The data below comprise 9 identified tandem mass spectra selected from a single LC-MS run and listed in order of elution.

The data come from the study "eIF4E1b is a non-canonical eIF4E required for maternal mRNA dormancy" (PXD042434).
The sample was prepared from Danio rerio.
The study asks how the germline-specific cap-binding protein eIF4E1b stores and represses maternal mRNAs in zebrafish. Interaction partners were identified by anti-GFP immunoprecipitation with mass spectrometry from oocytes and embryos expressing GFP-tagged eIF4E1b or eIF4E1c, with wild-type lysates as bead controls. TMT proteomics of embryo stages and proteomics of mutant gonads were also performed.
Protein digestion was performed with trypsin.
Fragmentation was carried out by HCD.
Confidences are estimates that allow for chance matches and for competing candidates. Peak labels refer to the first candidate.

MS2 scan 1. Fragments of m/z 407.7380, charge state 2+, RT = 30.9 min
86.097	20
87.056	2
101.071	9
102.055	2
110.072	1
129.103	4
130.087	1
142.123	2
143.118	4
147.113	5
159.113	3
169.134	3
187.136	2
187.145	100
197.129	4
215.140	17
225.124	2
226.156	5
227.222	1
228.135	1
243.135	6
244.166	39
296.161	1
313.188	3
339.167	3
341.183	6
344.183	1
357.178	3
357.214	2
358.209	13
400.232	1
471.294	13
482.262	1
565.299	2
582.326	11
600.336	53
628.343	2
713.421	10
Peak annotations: y1 +K (147.11) | y2 +P (244.17) | y3 +N (358.21) | y4 +I (471.29) | y5 +E (600.34) | y6 +L (713.42) | y6^2 (357.21) | b2 +TL (215.14) | b3 +E (344.18) | y1-H2O (129.10) | y1-NH3 (130.09) | y2-H2O (226.16) | y3-NH3 (341.18) | y5-H2O (582.33) | b2-H2O (197.13) | a2 (187.15) | int. LE-H2O (225.12) | int. IN (228.14) | int. LE (243.14) | int. EIN-H2O (339.17) | int. EIN (357.18) | imm. L/I (86.10) | imm. N (87.06) | imm. E (102.06)
Hits:
- TLEINPK 99%

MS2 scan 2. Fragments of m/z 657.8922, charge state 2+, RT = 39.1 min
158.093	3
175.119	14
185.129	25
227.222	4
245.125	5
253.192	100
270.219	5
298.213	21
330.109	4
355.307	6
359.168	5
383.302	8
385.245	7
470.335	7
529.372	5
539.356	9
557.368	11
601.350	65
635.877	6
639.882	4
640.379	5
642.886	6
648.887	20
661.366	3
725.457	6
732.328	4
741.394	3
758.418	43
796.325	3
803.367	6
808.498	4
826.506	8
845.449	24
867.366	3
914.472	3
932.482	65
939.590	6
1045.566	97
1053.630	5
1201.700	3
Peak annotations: y1 +R (175.12) | y11 (1201.70) | y11^2 (601.35) | b7 (725.46) | b8 +T (826.51) | b9 +L (939.59) | b10 +N (1053.63) | y1-NH3 (158.09) | y2-NH3 (245.13) | y3-NH3 (359.17) | b8-H2O (808.50) | precursor-H2O^2 (648.89) | int. IIA (298.21)
Hits:
- LGKIIAETLNSR 98%
Protein match: Coagulation factor IXb isoform X1 (f9b, A0AC58GKK6)

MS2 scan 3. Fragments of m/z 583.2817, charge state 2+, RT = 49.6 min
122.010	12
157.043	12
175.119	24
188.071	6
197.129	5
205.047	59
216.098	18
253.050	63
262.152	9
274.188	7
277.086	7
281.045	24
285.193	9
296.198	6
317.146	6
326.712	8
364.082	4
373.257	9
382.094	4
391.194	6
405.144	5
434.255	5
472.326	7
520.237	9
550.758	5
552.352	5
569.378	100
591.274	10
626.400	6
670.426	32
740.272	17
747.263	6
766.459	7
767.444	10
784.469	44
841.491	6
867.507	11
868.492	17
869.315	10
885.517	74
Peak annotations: y1 +R (175.12) | y2 +V (274.19) | y3 +V (373.26) | y4 +V (472.33) | y5 +P (569.38) | y5^2 (285.19) | y6 +T (670.43) | y7 +N (784.47) | y8 +T (885.52) | b2 +C[+45.9877]M (281.05) | b3 +T (382.09) | y5-NH3 (552.35) | y6-H2O^2 (326.71) | y7-H2O (766.46) | y7-NH3 (767.44) | y8-H2O (867.51) | y8-NH3 (868.49) | y8-H2O^2 (434.26) | b3-H2O (364.08) | a1 (122.01) | a2 (253.05) | int. PV (197.13) | int. TN (216.10) | int. PVV (296.20) | int. TNT (317.15)
Hits:
- C[+45.9877]MTNTPVVVR 90%

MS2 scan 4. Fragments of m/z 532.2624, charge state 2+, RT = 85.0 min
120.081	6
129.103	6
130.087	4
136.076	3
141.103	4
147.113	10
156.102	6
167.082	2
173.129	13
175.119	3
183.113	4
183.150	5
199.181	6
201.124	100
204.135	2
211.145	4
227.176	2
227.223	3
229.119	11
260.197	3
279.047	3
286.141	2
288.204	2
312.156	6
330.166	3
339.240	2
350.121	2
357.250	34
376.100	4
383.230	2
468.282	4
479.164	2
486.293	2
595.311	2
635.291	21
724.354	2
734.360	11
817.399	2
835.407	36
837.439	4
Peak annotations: y1 +K (147.11) | y2 +L (260.20) | y3 +P (357.25) | y4 +E (486.29) | y5 +C[+45.9877] (635.29) | y6 +V (734.36) | y7 +T (835.41) | b2 +DI (229.12) | b3 +T (330.17) | y1-H2O (129.10) | y1-NH3 (130.09) | y3-H2O (339.24) | y4-H2O (468.28) | y7-H2O (817.40) | b3-H2O (312.16) | a2 (201.12) | int. PL-CO (183.15) | int. PL (211.15) | int. C[+45.9877]E (279.05) | int. TVC[+45.9877] (350.12) | int. C[+45.9877]EP (376.10) | int. TVC[+45.9877]E (479.16)
Hits:
- DITVC[+45.9877]EPLK 90%
Protein match: Zgc:55673 protein (lsm14b, A8E580)

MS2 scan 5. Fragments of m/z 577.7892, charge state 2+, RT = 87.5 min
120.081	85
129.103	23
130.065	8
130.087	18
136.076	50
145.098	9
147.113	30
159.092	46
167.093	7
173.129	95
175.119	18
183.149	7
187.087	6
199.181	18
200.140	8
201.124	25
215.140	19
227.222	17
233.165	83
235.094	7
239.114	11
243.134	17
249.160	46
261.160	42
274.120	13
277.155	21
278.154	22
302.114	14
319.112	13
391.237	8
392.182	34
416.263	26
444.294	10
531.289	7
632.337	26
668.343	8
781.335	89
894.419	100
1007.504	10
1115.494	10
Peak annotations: y1 +R (175.12) | y4 +VAA (416.26) | y5 +D (531.29) | y6 +T (632.34) | y7 +C[+45.9877] (781.34) | y8 +I (894.42) | y9 +L (1007.50) | b2 +FL (261.16) | a2 (233.17) | imm. F (120.08)
Hits:
- FLIC[+45.9877]TDVAAR 90%
Protein match: ATP-dependent RNA helicase (ddx1, F1R2L8)

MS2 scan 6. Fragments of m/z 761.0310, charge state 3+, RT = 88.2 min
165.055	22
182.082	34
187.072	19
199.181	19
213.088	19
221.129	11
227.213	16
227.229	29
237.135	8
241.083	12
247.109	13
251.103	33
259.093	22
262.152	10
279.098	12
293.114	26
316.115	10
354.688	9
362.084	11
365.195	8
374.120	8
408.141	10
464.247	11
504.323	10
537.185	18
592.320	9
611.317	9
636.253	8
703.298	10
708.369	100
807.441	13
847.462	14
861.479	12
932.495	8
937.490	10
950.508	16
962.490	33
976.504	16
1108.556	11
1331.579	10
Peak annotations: y4 (464.25) | y5 +F (611.32) | y6 +P (708.37) | y6^2 (354.69) | y7 +V (807.44) | y11 (1331.58) | b2 +VH (237.14) | b3 +Q (365.20) | b5 +IN (592.32) | b9 (950.51) | b9-H2O (932.50) | int. PDC[+45.9877] (362.08)
Hits:
- VHQINLSGTPDC[+45.9877]YVPFSTTR 90%
Protein match: NADH dehydrogenase [ubiquinone] 1 alpha subcomplex subunit 12 (ndufa12, Q498W6)

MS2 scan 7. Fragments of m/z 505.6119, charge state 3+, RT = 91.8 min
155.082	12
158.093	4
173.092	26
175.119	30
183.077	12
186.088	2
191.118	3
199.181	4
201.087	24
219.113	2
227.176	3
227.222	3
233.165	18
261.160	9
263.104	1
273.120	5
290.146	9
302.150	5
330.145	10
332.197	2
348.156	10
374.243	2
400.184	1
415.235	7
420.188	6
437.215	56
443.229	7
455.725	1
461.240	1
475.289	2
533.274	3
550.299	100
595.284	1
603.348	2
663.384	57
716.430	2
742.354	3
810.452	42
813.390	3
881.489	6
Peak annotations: y2 +NK (261.16) | y3 +L (374.24) | y4 +T (475.29) | y5 +Q (603.35) | y6 +L (716.43) | b2 +NA (186.09) | b4 +DV (400.18) | a2 (158.09) | a3 (273.12)
Hits:
- NADVAQSLLQTLNK 90%
Protein match: Piwi-like protein 1 (piwil1, Q8UVX0)
Another precursor seems to contribute: EAFLLFDR, charge 2, m/z 505.77; its peaks: y1 (175.12) | b2 (201.09) | y2 (290.15) | b3 (348.16) | y3 (437.22) | b4 (461.24) | y4 (550.30) | y5 (663.38) | y6 (810.45) | y7 (881.49)

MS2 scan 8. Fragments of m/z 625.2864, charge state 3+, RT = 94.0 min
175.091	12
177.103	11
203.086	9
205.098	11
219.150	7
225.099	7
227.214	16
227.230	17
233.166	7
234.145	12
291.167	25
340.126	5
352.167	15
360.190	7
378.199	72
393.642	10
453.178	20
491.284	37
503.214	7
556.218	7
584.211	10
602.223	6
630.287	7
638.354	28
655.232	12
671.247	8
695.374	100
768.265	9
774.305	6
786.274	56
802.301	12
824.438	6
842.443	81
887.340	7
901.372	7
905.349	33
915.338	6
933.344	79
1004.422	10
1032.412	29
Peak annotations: y2 +SK (234.15) | y3 +G (291.17) | y4 +S (378.20) | y5 +I (491.28) | y6 +F (638.35) | y7 +G (695.37) | y8 +F (842.44) | b2 +MA (203.09) | b5 +EDH (584.21) | b6 +S (671.25) | b7 +D (786.27) | b7^2 (393.64) | b8 +F (933.34) | b9 +V (1032.41) | y4-H2O (360.19) | y8-H2O (824.44) | b7-H2O (768.27) | b8-H2O (915.34) | a2 (175.09) | a5 (556.22) | a8 (905.35) | a9 (1004.42) | int. FG-CO (177.10) | int. FG (205.10) | int. HS (225.10) | int. DHS (340.13) | int. FGF (352.17) | int. AEDH (453.18)
Hits:
- MAEDHSDFVFGFISGSK 99%
Protein match: Uridine 5'-monophosphate synthase (umps, B8JLL1)

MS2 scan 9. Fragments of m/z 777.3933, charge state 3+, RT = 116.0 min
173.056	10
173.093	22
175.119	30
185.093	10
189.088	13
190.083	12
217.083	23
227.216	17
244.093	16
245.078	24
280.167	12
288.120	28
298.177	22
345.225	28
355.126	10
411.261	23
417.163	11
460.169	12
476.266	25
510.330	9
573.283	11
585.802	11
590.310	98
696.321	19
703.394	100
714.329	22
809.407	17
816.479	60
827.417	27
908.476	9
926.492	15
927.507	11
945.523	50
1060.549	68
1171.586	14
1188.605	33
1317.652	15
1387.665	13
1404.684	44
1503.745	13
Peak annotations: y1 +R (175.12) | y3 +GL (345.23) | y4 +M (476.27) | y5 +N (590.31) | y6 +L (703.39) | y7 +L (816.48) | y8 +E (945.52) | y9 +D (1060.55) | y10 +Q (1188.61) | y11 +E (1317.65) | y12 +S (1404.68) | y13 +V (1503.75) | b2 +TA (173.09) | b3 +D (288.12) | b4 +E (417.16) | b7 +PSL (714.33) | b8 +L (827.42) | b9 +V (926.49) | y5-NH3 (573.28) | y8-H2O (927.51) | y10-NH3 (1171.59) | y10-H2O^2 (585.80) | y12-NH3 (1387.67) | b7-H2O (696.32) | b8-H2O (809.41) | b9-H2O (908.48) | int. PS (185.09) | int. SE-CO (189.09) | int. SE (217.08) | int. QD (244.09) | int. DE (245.08) | int. PSL-H2O (280.17) | int. PSL (298.18) | int. PSLL (411.26) | int. SEQD (460.17) | int. PSLLV (510.33)
Hits:
- TADEPSLLVSEQDELLNMGLR 99%
Protein match: Uncharacterized protein si:dkey-88l16.3 isoform X1 (si:dkey-88l16.3, A0AC58GLH5)